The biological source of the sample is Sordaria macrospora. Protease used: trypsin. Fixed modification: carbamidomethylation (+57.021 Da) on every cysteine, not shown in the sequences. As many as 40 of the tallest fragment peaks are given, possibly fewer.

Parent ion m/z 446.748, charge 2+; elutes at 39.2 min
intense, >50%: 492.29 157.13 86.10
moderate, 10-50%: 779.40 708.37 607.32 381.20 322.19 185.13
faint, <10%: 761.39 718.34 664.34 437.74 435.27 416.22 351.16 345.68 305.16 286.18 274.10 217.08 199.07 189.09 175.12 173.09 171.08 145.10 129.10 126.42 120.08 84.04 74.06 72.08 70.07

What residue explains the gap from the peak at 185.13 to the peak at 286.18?
The separation is 101.05, consistent with threonine (T) at residue mass 101.05.

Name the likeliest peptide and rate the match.
#1 LATDGIFR (almost certain)

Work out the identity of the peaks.
86.10 L/I immonium, 157.13 a2, 492.29 y4, 708.37 y6, 185.13 b2, 607.32 y5, 779.40 y7, 381.20 y7-18(2+), 322.19 y2, 175.12 y1, 305.16 y2-17, 761.39 y7-18, 74.06 T immonium, 345.68 y6-18(2+), 217.08 int. TD, 120.08 F immonium, 173.09 int. AT, 435.27 y3, 189.09 int. TD-28, 286.18 b3, 437.74 prec-18(2+), 274.10 int. TDG, 199.07 int. TD-18, 145.10 int. AT-28

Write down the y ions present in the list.
y1, y2, y3, y4, y5, y6 and y7.

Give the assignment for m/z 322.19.
m/z 322.19 represents y2, namely the last 2 residues (FR), charge 1+.